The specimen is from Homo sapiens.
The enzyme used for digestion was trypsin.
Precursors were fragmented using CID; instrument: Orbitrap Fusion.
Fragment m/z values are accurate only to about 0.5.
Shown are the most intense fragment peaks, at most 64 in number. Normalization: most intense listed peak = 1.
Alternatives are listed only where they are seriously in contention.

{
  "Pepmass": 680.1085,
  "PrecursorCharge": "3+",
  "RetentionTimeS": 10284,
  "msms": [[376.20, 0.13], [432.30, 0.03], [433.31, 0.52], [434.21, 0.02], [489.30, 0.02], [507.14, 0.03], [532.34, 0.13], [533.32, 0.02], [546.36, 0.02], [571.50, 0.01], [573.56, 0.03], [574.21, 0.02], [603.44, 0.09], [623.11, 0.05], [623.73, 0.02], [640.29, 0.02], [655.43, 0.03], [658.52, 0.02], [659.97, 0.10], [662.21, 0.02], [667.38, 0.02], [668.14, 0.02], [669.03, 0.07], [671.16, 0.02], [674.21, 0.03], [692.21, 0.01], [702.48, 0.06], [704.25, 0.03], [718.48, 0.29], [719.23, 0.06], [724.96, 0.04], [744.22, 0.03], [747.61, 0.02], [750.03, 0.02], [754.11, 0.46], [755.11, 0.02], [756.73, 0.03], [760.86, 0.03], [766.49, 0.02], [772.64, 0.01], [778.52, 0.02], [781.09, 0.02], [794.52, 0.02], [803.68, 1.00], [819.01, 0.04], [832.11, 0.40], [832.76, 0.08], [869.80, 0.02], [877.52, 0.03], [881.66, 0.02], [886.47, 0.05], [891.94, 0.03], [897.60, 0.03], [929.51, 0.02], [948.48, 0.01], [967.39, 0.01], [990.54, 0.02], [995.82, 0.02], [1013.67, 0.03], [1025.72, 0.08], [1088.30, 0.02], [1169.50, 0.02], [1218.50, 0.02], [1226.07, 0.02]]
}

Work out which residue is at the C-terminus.
Lysine, K.

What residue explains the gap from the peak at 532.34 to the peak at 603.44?
With a residue mass of 71.04, alanine (A) matches the gap of 71.10.

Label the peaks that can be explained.
376.20: y1 +K[+229.1629] | 433.31: y2 +G | 532.34: y3 +V | 603.44: y4 +A | 702.48: y5 +V | 1013.67: y8 +PTL | 897.60: b6 | 1025.72: b7 +Q | 669.03: b10(2+) +PTL | 718.48: b11(2+) +V | 754.11: b12(2+) +A | 803.68: b13(2+) +V | 832.11: b14(2+) +G | 659.97: b10-H2O(2+) | 794.52: b13-H2O(2+) | 655.43: a4 | 434.21: y2 M+1 | 533.32: y3 M+1

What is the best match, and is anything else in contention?
[+229.1629]-QVILTLQPTLVAVGK[+229.1629] (high, 99%)

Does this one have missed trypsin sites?
None were missed.